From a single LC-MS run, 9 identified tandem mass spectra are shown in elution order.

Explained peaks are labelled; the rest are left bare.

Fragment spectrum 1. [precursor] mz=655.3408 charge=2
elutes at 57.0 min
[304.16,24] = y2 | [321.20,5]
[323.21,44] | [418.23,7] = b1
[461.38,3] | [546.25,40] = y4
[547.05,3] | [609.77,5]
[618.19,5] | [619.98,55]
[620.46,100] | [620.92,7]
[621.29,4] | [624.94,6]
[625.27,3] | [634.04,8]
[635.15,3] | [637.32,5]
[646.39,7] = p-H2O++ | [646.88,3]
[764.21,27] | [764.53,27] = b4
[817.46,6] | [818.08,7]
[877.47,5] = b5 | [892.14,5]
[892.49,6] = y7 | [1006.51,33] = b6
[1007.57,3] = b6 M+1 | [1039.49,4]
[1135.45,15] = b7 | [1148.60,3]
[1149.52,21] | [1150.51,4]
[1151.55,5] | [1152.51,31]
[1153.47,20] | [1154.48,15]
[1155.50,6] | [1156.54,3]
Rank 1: [TMTpro]-LC[Carbamidomethyl]ADLEER 0.99

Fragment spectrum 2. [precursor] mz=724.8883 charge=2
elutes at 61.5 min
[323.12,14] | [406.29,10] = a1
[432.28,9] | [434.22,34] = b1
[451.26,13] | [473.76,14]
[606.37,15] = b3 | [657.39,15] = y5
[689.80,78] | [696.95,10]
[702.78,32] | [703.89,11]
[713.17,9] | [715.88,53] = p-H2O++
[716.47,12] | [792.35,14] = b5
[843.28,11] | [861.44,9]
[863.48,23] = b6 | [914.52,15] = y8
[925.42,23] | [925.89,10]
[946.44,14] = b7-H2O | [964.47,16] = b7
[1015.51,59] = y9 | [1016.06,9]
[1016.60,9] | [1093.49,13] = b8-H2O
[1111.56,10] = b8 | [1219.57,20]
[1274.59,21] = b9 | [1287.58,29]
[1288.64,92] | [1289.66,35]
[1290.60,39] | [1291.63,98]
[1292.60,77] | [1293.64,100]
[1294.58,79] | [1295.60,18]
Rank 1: [TMTpro]-ETASVATFYR 0.99

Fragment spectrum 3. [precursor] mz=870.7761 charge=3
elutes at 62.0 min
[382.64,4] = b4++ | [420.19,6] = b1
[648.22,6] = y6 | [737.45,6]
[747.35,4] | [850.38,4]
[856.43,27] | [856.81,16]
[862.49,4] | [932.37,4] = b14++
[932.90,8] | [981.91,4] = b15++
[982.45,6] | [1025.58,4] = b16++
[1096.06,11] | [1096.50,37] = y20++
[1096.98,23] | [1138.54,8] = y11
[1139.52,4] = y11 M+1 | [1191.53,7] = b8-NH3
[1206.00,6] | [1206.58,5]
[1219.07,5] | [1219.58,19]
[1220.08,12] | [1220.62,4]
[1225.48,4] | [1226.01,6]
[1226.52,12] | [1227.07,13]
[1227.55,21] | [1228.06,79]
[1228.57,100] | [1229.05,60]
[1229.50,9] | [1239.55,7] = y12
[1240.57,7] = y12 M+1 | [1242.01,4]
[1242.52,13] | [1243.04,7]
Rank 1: [TMTpro]-DTSRPTVFYTGGYNVSTTPSR 0.90

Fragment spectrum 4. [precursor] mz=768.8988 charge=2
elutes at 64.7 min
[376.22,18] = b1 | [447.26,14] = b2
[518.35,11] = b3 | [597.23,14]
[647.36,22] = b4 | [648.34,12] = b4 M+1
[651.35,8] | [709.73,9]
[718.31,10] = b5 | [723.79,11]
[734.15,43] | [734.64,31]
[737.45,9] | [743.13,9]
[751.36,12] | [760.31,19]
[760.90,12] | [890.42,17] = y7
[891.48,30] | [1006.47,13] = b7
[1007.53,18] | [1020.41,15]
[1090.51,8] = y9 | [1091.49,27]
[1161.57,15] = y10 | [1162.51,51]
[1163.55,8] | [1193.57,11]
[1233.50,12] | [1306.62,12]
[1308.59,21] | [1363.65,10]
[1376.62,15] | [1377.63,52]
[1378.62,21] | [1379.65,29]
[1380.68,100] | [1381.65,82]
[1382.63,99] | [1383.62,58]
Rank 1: [TMTpro]-AAAEAC[Carbamidomethyl]QWIGR 0.90

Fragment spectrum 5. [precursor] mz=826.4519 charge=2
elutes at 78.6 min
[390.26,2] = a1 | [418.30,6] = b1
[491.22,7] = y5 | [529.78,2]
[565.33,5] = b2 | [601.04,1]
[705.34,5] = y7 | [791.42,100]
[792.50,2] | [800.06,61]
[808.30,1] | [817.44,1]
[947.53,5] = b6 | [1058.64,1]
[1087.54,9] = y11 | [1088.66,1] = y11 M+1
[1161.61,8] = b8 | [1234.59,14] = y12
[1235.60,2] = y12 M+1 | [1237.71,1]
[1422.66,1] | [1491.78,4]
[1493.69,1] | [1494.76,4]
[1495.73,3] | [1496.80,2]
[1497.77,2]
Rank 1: [TMTpro]-IFPAVDVDASGTR 0.90

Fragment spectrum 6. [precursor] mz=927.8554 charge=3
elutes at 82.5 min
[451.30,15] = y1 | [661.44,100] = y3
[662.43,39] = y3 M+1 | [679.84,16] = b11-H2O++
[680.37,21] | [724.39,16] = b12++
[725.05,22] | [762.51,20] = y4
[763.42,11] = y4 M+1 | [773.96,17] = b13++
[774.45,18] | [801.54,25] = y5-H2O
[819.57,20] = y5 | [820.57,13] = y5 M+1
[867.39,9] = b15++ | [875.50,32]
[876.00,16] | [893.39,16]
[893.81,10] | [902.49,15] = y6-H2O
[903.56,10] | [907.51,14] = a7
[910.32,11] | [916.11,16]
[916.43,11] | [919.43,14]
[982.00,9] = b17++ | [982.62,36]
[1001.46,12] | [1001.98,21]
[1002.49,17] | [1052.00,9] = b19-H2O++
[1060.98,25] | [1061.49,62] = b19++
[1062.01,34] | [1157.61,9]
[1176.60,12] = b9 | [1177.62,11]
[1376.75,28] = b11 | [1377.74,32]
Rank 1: [TMTpro]-QSGSTIGQITVAVDAETGTPLK[TMTpro] 0.90

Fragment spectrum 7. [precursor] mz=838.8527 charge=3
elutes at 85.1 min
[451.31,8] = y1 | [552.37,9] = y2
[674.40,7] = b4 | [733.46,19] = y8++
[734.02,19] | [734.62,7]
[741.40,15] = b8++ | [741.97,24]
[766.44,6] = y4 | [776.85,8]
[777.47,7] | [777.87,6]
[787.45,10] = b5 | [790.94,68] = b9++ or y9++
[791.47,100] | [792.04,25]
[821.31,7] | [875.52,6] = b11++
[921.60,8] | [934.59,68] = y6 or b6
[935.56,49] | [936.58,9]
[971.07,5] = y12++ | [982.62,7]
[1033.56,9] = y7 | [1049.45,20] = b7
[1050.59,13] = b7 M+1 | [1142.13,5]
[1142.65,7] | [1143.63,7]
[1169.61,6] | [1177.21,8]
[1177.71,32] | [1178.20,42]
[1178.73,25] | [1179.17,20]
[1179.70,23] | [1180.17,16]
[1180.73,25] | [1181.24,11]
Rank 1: [TMTpro]-NGVVLFDK[TMTpro]VPATLTK[TMTpro] 0.99

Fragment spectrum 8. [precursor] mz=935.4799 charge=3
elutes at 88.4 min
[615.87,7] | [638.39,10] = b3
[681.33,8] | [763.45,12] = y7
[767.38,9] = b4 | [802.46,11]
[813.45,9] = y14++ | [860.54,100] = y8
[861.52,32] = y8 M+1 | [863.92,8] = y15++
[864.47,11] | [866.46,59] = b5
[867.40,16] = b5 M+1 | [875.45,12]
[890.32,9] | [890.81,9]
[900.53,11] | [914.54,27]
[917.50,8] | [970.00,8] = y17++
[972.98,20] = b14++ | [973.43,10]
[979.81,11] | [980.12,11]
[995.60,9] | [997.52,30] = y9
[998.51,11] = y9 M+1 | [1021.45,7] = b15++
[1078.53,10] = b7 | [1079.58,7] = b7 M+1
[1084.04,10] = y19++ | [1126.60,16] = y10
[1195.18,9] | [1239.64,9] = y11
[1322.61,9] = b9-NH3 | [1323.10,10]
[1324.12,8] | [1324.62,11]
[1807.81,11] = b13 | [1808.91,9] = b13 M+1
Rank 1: [TMTpro]-FADEVPDTC[Carbamidomethyl]LLLEHPPVYTAGR 0.90

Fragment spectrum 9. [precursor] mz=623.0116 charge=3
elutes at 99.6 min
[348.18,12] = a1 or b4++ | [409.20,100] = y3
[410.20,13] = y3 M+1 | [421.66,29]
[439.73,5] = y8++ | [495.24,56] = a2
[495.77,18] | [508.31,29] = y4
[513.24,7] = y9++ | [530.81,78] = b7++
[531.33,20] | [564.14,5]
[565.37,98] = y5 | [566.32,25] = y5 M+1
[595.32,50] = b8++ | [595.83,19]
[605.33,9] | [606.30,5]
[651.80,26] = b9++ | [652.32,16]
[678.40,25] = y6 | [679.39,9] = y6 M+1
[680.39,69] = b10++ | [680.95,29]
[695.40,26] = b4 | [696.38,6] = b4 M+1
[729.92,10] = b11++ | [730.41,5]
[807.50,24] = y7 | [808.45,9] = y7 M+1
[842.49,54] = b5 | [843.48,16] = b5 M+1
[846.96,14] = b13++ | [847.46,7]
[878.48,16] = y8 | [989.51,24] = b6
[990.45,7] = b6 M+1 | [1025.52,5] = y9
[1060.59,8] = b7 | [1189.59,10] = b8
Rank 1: [TMTpro]-AFTAFFAELGVPHR 0.99

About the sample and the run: The origin of the sample is Streptomyces formicae. Sample conditions: material: whole-cell biomass; medium: SFM agar; time: 5 days growth. The digesting enzyme was trypsin. Fragmentation by CID; spectra measured on Orbitrap Eclipse. Fragment m/z values are accurate only to about 0.5.